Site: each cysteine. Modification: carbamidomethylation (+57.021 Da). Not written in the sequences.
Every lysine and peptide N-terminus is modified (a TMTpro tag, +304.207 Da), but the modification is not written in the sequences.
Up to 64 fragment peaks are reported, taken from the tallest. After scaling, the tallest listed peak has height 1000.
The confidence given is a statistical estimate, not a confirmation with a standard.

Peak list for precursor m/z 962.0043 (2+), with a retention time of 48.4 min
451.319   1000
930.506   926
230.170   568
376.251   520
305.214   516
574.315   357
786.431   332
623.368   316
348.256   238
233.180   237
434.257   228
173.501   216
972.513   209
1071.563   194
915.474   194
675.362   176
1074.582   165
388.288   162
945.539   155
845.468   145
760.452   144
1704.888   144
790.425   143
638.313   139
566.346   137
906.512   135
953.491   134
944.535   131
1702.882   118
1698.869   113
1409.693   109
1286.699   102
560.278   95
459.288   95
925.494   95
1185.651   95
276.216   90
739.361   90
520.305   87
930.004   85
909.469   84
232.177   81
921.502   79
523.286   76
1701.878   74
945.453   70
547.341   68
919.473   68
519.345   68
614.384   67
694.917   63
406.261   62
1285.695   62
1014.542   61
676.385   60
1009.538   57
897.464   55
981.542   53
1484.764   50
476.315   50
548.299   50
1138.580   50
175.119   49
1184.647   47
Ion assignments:
451.319 y1
566.346 y2
623.368 y3
786.431 y4
915.474 y5
1014.542 y6
1071.563 y7
1184.647 y8
1285.695 y9
376.251 b1
523.286 b2
638.313 b3
739.361 b4
909.469 b6
897.464 y5-18
459.288 b2-64
574.315 b3-64
675.362 b4-64
845.468 b6-64
944.535 b7-64
348.256 a1
930.004 precursor-64^2
953.491 precursor-17^2
305.214 tag ion
945.539 b7-64 iso1
ID: AM(ox)DTLGVEYGDK [0.99]
Modifications: oxidation on M2
Backbone bonds with an ion: 11 of 11
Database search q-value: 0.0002
Observed mass: 1921.994 Da
Residues the ladder does not order: none

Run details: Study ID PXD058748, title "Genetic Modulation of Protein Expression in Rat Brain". Sample organism: Rattus norvegicus. Protein cleavage by trypsin. Fragmentation was carried out by HCD, with Orbitrap Fusion as the instrument.